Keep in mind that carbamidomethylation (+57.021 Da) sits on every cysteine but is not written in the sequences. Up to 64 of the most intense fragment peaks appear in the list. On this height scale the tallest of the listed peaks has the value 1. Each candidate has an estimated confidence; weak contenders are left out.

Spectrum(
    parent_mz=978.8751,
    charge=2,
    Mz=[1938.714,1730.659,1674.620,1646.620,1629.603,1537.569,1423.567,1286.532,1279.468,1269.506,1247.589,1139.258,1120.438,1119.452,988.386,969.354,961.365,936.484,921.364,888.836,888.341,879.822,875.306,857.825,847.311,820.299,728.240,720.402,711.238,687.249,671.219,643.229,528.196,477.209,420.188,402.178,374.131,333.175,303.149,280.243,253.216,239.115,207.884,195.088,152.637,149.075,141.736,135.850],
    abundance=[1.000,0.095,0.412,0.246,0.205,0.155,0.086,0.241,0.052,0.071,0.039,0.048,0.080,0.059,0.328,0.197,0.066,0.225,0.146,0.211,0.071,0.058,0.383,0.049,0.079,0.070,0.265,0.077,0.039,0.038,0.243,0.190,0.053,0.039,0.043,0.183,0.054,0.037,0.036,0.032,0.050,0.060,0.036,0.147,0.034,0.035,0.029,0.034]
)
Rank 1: DSGNCHGFIMCSNGHTY, 99%
Mods: only the fixed ones; Bond coverage: 12 of 16; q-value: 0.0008; Source protein: Chitin-binding type-2 domain-containing protein (NEMVEDRAFT_v1g180912, A7RQV4); Residues: 109-125; Observed mass: 1955.736 Da; Cleavage: one end was not made by the enzyme; Stretches of unproven order: S2-N4, M10-C11, S12-N13
Fragment matches: int HG 195.088; int HT 239.115; b4 374.131; y3-18 402.178; y3 420.188; y4 477.209; a6 643.229; b6 671.219; b7 728.240; y7-18 820.299; a8 847.311; b8 875.306; b16-17(2+) 879.822; b16(2+) 888.341; y16(2+) 921.364; y8 969.354; b9 988.386; y11-17 1269.506; b11 1279.468; y11 1286.532; y12 1423.567; b14 1537.569; a15 1646.620; b15 1674.620

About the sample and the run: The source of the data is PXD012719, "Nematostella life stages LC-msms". The sample was obtained from Nematostella vectensis. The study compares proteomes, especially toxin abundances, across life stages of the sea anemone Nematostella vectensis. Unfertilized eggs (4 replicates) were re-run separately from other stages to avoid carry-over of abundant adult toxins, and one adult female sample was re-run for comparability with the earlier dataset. Peptides were produced with trypsin as the protease. The mass spectrometer was Q Exactive. Multiply charged fragments may be listed at their singly charged m/z, since the data were charge-deconvoluted.